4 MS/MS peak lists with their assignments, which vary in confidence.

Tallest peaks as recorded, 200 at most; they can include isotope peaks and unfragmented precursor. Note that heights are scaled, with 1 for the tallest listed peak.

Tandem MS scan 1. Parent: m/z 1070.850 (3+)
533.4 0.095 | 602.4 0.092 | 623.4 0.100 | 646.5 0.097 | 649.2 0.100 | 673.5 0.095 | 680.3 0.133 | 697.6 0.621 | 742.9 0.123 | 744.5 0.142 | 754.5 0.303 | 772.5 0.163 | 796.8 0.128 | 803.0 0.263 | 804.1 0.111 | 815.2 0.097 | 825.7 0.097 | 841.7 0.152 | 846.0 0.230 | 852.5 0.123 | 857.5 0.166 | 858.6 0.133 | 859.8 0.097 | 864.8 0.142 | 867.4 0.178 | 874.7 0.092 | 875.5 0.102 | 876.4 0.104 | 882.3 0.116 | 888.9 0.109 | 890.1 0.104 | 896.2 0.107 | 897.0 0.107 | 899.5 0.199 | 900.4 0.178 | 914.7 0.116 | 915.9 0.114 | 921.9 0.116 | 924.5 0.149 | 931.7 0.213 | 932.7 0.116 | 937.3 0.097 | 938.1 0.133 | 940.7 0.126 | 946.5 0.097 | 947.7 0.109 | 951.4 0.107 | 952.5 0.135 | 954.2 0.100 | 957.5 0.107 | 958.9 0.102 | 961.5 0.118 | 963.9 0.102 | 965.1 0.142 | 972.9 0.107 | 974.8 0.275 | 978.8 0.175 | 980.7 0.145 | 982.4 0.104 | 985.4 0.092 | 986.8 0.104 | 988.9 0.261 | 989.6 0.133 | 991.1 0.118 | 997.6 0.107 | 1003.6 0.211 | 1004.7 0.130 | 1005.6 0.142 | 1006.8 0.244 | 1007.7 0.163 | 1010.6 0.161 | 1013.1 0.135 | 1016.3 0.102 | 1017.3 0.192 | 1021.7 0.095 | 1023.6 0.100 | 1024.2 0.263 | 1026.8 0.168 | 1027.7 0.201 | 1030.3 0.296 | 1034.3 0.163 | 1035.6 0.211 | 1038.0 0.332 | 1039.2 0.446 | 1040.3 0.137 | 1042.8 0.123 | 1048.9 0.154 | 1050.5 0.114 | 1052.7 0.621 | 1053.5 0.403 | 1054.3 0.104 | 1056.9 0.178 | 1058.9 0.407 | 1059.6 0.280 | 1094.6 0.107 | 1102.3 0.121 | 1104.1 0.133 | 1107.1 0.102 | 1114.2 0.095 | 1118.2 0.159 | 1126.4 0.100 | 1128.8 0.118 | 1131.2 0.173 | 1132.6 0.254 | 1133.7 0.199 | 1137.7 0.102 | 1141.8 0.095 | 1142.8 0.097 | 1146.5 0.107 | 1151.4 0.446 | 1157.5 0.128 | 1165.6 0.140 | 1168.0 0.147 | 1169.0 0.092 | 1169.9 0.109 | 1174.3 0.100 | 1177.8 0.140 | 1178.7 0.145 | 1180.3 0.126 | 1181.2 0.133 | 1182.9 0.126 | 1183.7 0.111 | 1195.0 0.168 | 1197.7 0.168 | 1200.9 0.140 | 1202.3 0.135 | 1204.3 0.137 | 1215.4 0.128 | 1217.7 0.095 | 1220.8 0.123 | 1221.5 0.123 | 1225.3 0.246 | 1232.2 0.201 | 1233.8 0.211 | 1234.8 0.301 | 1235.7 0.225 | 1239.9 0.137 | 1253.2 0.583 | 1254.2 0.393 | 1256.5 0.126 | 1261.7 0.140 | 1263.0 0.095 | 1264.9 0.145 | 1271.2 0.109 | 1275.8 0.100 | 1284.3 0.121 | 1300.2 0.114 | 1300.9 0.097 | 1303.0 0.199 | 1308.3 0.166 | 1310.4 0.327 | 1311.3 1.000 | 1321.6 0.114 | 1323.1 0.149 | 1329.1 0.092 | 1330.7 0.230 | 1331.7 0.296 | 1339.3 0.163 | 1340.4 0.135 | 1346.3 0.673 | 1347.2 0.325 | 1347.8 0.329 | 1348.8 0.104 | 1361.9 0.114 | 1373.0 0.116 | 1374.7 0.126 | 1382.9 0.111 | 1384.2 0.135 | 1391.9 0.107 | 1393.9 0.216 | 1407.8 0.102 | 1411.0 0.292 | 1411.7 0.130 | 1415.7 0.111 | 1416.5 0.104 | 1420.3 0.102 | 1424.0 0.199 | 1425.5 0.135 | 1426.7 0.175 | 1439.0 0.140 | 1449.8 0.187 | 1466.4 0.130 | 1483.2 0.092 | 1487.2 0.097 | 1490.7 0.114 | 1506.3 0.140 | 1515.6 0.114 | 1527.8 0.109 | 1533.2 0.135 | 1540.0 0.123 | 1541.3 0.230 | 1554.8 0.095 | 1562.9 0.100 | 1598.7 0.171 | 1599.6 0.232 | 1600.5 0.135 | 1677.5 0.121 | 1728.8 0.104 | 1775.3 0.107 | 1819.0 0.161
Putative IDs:
1. ISNDKDALGENDNDFLTNTEQQ[Deamidated]TITATLK (prob. 0.35)
2. ISNDKDALGENDNDFLTNTEQQTITATLK at M+1 (prob. 0.25)
3. ISNDKDALGENDNDFLTNTEQ[Deamidated]QTITATLK (prob. 0.10)
Annotation, assuming the first: y5 (533.4), y6 (646.5), y8 (876.4), y11 (1234.8), y13 (1449.8), y14 (1562.9), y21 2+ (1177.8), b7 (744.5), b8 (857.5), b11 (1157.5), b19 2+ (1039.2), b20 2+ (1104.1), y11 iso1 (1235.7)

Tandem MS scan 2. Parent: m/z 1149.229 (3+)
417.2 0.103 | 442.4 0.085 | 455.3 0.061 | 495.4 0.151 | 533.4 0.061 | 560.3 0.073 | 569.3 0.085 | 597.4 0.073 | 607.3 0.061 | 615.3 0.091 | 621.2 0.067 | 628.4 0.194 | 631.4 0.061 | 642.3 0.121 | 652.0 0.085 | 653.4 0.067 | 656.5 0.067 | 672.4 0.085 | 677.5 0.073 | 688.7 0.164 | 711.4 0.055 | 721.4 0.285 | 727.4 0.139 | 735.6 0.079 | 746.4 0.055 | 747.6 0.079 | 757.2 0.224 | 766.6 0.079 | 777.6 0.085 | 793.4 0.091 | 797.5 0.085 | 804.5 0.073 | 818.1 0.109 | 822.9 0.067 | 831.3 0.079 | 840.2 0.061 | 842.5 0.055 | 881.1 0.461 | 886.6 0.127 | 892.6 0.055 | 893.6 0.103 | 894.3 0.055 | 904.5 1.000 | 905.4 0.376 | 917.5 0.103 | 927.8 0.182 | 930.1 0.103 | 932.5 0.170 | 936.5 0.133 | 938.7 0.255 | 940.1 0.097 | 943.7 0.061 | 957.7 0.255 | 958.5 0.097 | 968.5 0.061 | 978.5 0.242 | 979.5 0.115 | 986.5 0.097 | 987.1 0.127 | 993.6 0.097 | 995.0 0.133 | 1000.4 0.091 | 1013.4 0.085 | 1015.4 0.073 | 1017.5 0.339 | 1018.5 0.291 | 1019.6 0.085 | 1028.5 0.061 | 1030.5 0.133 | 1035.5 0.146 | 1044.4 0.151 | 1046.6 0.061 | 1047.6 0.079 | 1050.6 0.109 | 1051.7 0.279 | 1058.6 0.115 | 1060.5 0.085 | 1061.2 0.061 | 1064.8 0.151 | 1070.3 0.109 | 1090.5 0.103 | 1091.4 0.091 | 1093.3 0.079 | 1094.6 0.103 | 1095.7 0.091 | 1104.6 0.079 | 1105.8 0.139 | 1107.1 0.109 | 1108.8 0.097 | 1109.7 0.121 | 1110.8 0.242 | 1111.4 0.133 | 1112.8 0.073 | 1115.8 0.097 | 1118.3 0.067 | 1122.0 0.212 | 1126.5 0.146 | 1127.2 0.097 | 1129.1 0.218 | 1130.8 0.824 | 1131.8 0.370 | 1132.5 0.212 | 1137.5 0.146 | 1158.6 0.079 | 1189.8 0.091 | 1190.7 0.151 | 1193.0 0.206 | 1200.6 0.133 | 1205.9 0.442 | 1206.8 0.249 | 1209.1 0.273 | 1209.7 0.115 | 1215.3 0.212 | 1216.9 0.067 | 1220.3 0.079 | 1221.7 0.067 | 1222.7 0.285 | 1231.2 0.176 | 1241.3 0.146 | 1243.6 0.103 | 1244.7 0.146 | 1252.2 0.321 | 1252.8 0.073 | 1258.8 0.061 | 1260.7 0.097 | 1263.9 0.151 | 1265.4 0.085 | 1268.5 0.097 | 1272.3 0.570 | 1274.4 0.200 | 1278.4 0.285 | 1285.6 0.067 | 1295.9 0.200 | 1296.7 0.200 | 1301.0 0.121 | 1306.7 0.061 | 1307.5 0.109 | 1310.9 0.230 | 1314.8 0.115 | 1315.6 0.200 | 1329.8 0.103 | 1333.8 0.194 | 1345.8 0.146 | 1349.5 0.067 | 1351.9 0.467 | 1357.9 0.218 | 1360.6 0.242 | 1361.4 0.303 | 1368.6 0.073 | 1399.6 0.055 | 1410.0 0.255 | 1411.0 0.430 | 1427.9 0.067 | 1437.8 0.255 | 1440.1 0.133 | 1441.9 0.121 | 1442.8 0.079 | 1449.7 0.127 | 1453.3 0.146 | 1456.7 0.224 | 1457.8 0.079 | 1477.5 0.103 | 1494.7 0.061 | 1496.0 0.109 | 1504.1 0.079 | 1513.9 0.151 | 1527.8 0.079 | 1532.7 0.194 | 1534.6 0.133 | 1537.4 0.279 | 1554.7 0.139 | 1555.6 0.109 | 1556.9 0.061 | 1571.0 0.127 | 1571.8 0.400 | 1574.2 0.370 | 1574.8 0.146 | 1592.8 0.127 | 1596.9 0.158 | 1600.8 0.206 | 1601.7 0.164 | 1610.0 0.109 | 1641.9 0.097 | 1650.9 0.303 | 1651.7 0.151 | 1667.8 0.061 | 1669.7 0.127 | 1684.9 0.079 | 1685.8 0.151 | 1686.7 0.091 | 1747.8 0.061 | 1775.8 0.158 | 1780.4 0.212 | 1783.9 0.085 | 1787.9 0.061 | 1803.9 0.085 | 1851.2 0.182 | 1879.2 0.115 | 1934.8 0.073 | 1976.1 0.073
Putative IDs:
1. DLAGN[Deamidated]GVVESSNNQAIDTM[Oxidation]APTLIISDDNVGAVK (prob. 0.85)
Elemental formula: C143H237N39O57S
Calculated monoisotopic mass: 3444.6566 Da
Backbone bonds with an ion: 15 of 33
Annotation: y9 (904.5), y10 (1017.5), y11 (1130.8), y12 (1243.6), y14 (1441.9), y17 2+ (881.1), y18 2+ (938.7), y19 2+ (995.0), y21 2+ (1094.6), y24 2+ (1252.2), y25 2+ (1295.9), y26 2+ (1360.6), y27 2+ (1410.0), y31 2+ (1574.2), b7 (628.4), b8 (727.4), b10 (943.7), b17 (1685.8), b21 2+ (1051.7), b23 2+ (1158.6), b24 2+ (1215.3), y6-H2O (569.3), b14-H2O (1368.6), b17-H2O (1667.8), b11 or y20 2+ (1030.5), y9 iso1 (905.4), y11 iso1 (1131.8), y14 iso1 (1442.8), b17 iso1 (1686.7)

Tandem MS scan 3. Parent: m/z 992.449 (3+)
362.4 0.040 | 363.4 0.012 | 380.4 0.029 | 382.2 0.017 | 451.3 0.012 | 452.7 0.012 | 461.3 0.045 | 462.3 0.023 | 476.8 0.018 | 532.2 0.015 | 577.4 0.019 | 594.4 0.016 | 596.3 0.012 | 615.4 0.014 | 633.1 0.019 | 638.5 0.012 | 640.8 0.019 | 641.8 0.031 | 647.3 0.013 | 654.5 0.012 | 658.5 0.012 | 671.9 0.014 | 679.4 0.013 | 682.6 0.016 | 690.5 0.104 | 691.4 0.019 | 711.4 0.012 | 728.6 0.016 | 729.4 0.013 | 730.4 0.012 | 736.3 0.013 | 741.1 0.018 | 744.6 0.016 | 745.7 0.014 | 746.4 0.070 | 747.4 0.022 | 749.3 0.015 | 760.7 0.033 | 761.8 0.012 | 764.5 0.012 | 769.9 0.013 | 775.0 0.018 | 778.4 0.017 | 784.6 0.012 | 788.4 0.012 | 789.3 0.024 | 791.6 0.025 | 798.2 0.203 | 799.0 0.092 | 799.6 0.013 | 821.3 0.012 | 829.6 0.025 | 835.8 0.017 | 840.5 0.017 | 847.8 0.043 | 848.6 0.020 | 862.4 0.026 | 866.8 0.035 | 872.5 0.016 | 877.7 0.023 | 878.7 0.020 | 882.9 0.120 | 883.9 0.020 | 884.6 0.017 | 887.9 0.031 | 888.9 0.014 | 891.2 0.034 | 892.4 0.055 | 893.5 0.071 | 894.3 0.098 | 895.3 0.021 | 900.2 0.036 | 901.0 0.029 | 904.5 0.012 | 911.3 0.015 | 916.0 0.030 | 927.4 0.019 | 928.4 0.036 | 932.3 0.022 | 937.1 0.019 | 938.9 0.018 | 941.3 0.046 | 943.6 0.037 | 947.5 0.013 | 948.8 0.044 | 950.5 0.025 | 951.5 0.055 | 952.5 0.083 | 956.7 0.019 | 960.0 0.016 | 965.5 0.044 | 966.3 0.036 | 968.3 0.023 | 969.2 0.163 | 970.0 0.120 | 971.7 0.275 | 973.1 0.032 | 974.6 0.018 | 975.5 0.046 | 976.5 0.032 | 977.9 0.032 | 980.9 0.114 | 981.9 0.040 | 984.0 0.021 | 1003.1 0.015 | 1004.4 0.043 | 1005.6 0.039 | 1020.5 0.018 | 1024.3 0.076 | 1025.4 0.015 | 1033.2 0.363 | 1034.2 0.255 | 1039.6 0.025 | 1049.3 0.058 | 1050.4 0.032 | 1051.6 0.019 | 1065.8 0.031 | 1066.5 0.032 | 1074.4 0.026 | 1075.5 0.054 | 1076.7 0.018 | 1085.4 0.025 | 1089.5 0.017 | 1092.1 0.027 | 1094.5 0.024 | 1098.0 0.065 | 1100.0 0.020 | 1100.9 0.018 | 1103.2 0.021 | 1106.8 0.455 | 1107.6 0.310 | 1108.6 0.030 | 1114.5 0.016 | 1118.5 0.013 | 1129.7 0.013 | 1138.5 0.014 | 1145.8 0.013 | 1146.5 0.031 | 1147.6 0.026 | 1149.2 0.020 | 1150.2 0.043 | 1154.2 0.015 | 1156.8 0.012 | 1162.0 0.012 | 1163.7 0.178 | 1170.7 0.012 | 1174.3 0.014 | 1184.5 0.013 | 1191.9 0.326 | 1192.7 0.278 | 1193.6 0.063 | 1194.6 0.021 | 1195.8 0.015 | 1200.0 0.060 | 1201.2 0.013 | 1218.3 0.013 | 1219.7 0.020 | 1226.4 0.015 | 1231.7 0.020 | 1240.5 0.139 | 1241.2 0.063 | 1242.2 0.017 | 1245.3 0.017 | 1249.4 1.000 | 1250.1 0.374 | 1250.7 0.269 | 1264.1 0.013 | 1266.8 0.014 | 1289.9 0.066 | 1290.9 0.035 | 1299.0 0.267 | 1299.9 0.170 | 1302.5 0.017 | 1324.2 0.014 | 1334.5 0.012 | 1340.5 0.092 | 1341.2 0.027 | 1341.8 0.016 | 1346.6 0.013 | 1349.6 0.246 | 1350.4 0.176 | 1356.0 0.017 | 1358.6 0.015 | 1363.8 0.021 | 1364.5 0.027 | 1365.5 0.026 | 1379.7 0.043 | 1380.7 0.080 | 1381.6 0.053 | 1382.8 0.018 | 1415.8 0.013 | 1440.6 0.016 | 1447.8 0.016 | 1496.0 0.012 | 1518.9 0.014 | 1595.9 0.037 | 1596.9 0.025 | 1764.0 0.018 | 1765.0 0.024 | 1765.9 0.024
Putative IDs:
1. MM[Oxidation]TVN[Deamidated]GLFGAGDAVGGTPHAFSSGSFTEGR (prob. 0.50)
2. M[Oxidation]MTVN[Deamidated]GLFGAGDAVGGTPHAFSSGSFTEGR (prob. 0.40)
Too few site-determining ions to place the modification firmly.
Annotation, assuming the first: y10 (1074.4), y13 (1379.7), y13 2+ (690.5), y16 2+ (798.2), y18 (1765.0), y18 2+ (882.9), y20 2+ (969.2), y21 2+ (1004.4), y22 2+ (1033.2), y23 2+ (1106.8), y25 2+ (1191.9), y26 2+ (1249.4), y28 2+ (1349.6), b9 (968.3), b10 (1039.6), b17 2+ (799.0), b19 2+ (916.0), b4-H2O (461.3), b7-H2O (746.4), b8-NH3 (894.3), b9-H2O (950.5), y26-H2O 2+ or y26-NH3 2+ (1240.5), y27 2+ or b27-H2O 2+ (1299.0), y28-H2O 2+ or y28-NH3 2+ (1340.5), b8-NH3 iso1 (895.3), y18 iso1 (1765.9)

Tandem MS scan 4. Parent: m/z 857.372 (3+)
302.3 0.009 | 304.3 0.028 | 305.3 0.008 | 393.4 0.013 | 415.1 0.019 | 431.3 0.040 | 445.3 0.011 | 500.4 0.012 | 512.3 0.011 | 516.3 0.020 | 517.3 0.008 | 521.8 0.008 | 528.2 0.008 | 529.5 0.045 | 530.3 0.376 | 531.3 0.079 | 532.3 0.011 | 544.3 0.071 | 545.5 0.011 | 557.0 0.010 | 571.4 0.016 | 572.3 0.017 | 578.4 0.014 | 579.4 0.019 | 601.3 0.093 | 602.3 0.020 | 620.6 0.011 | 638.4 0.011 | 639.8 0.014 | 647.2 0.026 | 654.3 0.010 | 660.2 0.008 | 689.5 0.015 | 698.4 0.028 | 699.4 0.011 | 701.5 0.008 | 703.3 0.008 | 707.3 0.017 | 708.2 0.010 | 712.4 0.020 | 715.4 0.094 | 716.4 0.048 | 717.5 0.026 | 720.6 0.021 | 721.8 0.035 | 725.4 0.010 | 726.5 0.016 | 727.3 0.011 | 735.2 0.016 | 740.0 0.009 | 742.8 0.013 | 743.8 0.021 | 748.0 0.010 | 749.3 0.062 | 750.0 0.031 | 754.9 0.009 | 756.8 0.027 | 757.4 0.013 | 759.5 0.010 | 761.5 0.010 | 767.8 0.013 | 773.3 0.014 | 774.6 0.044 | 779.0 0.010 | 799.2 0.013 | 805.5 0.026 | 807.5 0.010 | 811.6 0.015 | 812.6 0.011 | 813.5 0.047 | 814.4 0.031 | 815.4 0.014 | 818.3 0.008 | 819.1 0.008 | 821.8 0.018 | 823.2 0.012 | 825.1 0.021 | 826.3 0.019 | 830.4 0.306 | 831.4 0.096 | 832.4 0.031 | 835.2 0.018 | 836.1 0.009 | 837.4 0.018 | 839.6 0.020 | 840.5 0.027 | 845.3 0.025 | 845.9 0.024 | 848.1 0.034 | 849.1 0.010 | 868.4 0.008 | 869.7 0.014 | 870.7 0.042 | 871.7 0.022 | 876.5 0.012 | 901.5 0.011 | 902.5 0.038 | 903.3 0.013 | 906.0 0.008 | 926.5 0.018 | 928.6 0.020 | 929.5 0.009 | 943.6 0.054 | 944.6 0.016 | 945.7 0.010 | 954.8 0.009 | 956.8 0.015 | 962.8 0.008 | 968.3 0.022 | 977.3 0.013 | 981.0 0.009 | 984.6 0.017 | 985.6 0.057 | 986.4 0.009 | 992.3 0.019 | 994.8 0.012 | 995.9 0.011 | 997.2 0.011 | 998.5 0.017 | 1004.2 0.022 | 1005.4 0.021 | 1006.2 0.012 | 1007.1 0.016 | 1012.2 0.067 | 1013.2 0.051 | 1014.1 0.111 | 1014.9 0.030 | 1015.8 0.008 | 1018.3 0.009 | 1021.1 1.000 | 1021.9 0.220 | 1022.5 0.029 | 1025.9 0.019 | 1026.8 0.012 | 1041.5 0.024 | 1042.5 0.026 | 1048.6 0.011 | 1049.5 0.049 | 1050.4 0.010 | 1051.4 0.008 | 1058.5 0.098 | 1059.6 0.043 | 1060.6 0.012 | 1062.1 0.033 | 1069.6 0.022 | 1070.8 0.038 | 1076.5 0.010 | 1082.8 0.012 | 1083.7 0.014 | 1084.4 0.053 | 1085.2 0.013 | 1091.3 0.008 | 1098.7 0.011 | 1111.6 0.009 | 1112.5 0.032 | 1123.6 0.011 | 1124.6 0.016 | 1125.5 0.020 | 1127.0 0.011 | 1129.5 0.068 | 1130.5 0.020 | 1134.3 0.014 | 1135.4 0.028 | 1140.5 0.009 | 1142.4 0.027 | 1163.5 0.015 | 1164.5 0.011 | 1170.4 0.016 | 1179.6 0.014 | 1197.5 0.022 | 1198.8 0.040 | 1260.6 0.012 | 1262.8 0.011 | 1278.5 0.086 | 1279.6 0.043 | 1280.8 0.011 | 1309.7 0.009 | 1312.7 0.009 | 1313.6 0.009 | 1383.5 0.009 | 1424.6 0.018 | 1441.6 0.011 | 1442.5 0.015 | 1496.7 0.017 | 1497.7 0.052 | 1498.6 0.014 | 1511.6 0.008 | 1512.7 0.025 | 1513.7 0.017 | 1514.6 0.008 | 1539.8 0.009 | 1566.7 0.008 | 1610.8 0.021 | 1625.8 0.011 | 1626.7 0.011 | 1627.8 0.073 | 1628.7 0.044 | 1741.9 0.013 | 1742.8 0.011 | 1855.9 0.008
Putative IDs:
1. VMAEIN[Deamidated]GGEFNDYADIDNAPEER (prob. 0.90)
Elemental formula: C108H160N28O43S
Calculated monoisotopic mass: 2569.0915 Da
Backbone bonds with an ion: 14 of 22
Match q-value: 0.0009
Annotation: y2 (304.3), y4 (530.3), y5 (601.3), y6 (715.4), y7 (830.4), y8 (943.6), y9 (1058.5), y10 (1129.5), y18 2+ (1014.1), b4 (431.3), b5 (544.3), b9 (902.5), b10 (1049.5), b12 (1278.5), b14 (1512.7), b15 (1627.8), b18 2+ (985.6), b19 2+ (1021.1), b20 2+ (1069.6), y9-NH3 (1041.5), y10-NH3 (1112.5), b15-H2O 2+ (805.5), y4 iso1 (531.3), y5 iso1 (602.3), y7 iso1 (831.4), b9 iso1 (903.3), y8 iso1 (944.6), b10 iso1 (1050.4), y9 iso1 (1059.6), y10 iso1 (1130.5), b12 iso1 (1279.6), b14 iso1 (1513.7), b15 iso1 (1628.7)

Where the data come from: Species listed for the study: Bathymodiolus thermophilus and Bathymodiolus azoricus. Experimental condition: material: gill tissue. Peptides were generated by digestion with trypsin. MS2 resolution: low (0.5 m/z tolerance).